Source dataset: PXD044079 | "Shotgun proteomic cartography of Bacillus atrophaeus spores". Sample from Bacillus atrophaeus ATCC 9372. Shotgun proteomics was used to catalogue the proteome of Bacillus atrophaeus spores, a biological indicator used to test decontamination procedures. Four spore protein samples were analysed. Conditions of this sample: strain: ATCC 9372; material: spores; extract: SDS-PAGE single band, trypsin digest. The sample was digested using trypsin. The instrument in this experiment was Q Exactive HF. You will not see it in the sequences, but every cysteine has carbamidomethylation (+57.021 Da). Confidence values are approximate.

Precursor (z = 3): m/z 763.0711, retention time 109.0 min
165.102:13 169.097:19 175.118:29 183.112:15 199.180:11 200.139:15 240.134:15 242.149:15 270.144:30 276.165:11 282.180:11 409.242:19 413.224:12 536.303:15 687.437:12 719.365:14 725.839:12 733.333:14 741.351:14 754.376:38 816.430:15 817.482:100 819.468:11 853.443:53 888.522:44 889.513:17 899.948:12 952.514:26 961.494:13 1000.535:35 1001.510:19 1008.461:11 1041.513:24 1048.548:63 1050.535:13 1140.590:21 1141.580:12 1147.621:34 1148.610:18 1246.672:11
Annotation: PA internal = 169.10 | KA internal = 200.14 | PAA internal = 240.13 | b3-18 = 270.14 | IPA internal = 282.18 | y7(2+) = 409.24 | y4 = 536.30 | y7 = 817.48 | y8 = 888.52 | y19(2+) = 1000.54 | b11 = 1041.51 | y9 = 1048.55 | b12 = 1140.59 | y10 = 1147.62 | y11 = 1246.67
Interpretation: SSIPAADKAEAVVCAPALFLEK (90%)
Monoisotopic mass: 2286.1930 Da
Error: -0.7 ppm
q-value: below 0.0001
Protein: Triosephosphate isomerase (tpiA, A0ABM5M187)
Protein positions: 28-49
Organism: Bacillus atrophaeus
Precursor neutral mass: 2286.191 Da
Residues whose order the peaks leave open: S1-I3, P4-A11, P16-L18, F19-K22